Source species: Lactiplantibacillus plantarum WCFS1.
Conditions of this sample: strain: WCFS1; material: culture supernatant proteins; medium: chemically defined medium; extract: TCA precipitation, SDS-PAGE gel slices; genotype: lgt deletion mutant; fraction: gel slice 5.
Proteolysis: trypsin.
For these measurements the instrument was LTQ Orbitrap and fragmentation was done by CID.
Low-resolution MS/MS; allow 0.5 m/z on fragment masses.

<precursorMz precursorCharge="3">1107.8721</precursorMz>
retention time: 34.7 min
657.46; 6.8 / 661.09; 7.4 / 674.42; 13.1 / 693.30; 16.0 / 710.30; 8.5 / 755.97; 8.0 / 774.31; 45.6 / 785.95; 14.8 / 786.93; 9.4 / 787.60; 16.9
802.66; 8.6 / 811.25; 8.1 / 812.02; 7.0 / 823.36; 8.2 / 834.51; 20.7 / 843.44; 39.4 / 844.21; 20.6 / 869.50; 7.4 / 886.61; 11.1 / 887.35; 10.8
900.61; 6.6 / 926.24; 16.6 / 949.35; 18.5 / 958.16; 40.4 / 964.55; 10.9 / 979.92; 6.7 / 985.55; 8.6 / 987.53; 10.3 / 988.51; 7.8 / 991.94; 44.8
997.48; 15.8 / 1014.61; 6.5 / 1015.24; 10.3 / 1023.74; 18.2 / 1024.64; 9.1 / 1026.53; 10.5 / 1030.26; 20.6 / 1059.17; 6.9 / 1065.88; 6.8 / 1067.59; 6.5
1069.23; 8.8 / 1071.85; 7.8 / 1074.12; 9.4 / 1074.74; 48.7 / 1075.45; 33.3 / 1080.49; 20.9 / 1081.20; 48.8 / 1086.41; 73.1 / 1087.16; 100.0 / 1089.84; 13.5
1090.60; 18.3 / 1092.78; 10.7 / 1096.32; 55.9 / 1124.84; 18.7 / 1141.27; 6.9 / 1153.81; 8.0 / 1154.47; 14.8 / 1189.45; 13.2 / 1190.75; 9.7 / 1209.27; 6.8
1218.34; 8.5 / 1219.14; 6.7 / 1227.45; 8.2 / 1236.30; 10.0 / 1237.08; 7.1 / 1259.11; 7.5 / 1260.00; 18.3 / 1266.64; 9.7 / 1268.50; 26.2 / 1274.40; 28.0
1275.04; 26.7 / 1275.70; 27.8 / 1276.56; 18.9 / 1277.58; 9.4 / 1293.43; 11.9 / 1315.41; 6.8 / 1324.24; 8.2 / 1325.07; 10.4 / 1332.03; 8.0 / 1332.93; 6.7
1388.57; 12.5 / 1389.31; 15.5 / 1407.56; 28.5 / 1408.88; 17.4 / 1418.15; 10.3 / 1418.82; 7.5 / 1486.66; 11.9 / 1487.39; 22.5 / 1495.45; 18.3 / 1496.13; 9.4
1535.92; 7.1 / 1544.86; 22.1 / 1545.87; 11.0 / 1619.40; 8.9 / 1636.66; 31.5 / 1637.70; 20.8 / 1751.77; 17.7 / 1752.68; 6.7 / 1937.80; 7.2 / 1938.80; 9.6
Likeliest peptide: M[+15.9949]SDHTADLKKQIWDNDMSDSTVLQNVVSK
Estimated confidence: near certain
Modifications: oxidation on M1; Chemical formula: C139H225N39O51S2; Calculated mass: 3320.5653 Da; Explained intensity: 41%; Bond coverage: 21 of 28; Organism: Lactiplantibacillus plantarum; Neutral mass: 3320.594 Da
Ion assignments:
- y10, 1074.74
- b7, 774.31
- y26+++, 991.94
- b16++, 958.16
- b14++, 843.44
- y15, 1636.66
- y13, 1407.56
- y22++, 1275.04
- b22++, 1268.50
- b27++, 1544.86
- y15 isotope, 1637.70
- b14-H2O++, 834.51
- b19++, 1124.84
- b26++, 1495.45
- y16, 1751.77
- y7, 787.60
- b24+++, 926.24
- b13++, 785.95
- y20++, 1154.47
- y19++, 1089.84
- y11, 1189.45
- y6, 674.42
- b24++, 1388.57
- y8, 886.61
- b8, 887.35
- y25++, 1418.15
- b9, 1015.24
- y9, 987.53
- y17 isotope, 1938.80
- y21++ or b21++, 1218.34
- y23++, 1332.03
- y9 isotope, 988.51
- b22-H2O++, 1259.11
- y17, 1937.80
- b23-H2O++, 1315.41
- y16 isotope, 1752.68
- b15++, 900.61